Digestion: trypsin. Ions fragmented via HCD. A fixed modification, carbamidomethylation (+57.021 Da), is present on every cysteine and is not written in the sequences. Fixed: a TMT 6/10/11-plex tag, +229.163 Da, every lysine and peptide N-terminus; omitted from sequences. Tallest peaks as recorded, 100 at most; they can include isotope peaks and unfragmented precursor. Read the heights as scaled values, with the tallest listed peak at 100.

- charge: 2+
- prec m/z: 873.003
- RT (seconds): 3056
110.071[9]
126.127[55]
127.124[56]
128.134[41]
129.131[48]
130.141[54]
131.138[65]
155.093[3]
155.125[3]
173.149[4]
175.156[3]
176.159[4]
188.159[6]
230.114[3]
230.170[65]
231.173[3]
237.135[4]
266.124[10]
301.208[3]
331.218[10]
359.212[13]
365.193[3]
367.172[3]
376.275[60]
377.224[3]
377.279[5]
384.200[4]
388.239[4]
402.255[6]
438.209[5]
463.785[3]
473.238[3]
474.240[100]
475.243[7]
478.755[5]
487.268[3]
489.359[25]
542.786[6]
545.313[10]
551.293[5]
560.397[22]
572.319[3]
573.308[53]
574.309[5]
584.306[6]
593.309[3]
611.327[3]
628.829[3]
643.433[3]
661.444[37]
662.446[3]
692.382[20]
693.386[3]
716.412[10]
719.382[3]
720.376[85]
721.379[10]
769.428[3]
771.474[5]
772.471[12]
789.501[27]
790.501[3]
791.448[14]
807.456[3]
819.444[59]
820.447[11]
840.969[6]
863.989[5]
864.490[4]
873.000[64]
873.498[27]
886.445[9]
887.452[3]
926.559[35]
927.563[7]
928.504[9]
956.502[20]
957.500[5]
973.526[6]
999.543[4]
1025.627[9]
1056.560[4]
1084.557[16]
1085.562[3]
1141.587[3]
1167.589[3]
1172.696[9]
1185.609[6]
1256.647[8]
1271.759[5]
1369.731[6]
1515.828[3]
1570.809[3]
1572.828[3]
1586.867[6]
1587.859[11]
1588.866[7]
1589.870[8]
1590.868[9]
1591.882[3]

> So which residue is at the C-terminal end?
Lysine, symbol K.

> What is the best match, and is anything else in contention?
* EDVFVHQTAIK [almost certain, 99%]

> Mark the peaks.
110.071 = H immonium; 126.127 = reporter; 127.124 = reporter; 128.134 = reporter; 129.131 = reporter; 130.141 = reporter; 131.138 = reporter; 230.114 = int QT; 230.170 = intact tag; 231.173 = intact tag M+1; 237.135 = int VH; 266.124 = int HQ; 331.218 = a1; 359.212 = b1; 365.193 = int VHQ; 367.172 = int HQT; 376.275 = y1; 377.279 = y1 M+1; 384.200 = int FVH; 438.209 = int HQTA; 463.785 = y6^2; 474.240 = b2; 475.243 = b2 M+1; 478.755 = b6^2; 489.359 = y2; 542.786 = b7^2; 545.313 = a3; 560.397 = y3; 573.308 = b3; 574.309 = b3 M+1; 584.306 = b8-H2O^2; 593.309 = b8^2; 628.829 = b9^2; 643.433 = y4-H2O; 661.444 = y4; 662.446 = y4 M+1; 692.382 = a4; 693.386 = a4 M+1; 720.376 = b4; 721.379 = b4 M+1; 772.471 = y5-NH3; 789.501 = y5; 790.501 = y5 M+1; 791.448 = a5; 819.444 = b5; 820.447 = b5 M+1; 863.989 = parent-H2O^2; 864.490 = parent-H2O^2 M+1; 873.000 = parent^2; 873.498 = parent^2 M+1; 926.559 = y6; 927.563 = y6 M+1; 928.504 = a6; 956.502 = b6; 957.500 = b6 M+1; 1025.627 = y7; 1056.560 = a7; 1084.557 = b7; 1085.562 = b7 M+1; 1167.589 = b8-H2O; 1172.696 = y8; 1185.609 = b8; 1256.647 = b9; 1271.759 = y9; 1369.731 = b10

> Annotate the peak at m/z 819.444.
m/z 819.444: b5, the first 5 residues (EDVFV), charge 1+.